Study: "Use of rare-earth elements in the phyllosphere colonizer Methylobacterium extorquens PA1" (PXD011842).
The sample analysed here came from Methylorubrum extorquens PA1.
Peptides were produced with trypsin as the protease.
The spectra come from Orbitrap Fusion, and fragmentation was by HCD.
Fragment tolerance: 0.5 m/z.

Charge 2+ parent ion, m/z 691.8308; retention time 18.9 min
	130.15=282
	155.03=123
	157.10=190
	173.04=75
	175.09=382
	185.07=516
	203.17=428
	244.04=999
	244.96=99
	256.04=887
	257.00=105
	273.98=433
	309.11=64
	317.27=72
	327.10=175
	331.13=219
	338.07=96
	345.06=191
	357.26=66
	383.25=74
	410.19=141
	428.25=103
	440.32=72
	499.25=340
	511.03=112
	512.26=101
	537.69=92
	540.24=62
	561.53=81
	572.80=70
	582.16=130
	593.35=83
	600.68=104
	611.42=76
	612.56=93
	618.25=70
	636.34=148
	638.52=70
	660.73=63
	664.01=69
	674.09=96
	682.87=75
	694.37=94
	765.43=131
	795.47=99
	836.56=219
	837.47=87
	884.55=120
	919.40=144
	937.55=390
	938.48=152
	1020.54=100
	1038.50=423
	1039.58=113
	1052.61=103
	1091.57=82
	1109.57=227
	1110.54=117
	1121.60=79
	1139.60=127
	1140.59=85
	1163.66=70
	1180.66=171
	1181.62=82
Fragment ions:
* 244.04 = y3
* 331.13 = y4
* 499.25 = y6
* 636.34 = y7
* 765.43 = y8
* 383.25 = y8^2+
* 836.56 = y9
* 937.55 = y10
* 1038.50 = y11
* 1109.57 = y12
* 1180.66 = y13
* 203.17 = b2
* 273.98 = b3
* 345.06 = b4
* 884.55 = b9
* 1052.61 = b11
* 1139.60 = b12
* 919.40 = y10-H2O
* 1020.54 = y11-H2O
* 1091.57 = y12-H2O
* 185.07 = b2-H2O
* 256.04 = b3-H2O
* 327.10 = b4-H2O
* 428.25 = b5-H2O
* 1121.60 = b12-H2O
* 175.09 = a2
* 317.27 = a4
* 682.87 = parent-H2O^2+
* 837.47 = y9 13C
* 938.48 = y10 13C
* 1039.58 = y11 13C
* 1110.54 = y12 13C
* 1140.59 = b12 13C
* 1181.62 = y13 13C
Suggested sequence: TTAATTAEHPASPGA 0.99
Error: -0.2 ppm
Intensity explained: 73%
Protein: Phosphatidylcholine/phosphatidylserine synthase (KEC54_27060, A0AAX3WMR4)
Species: Methylorubrum extorquens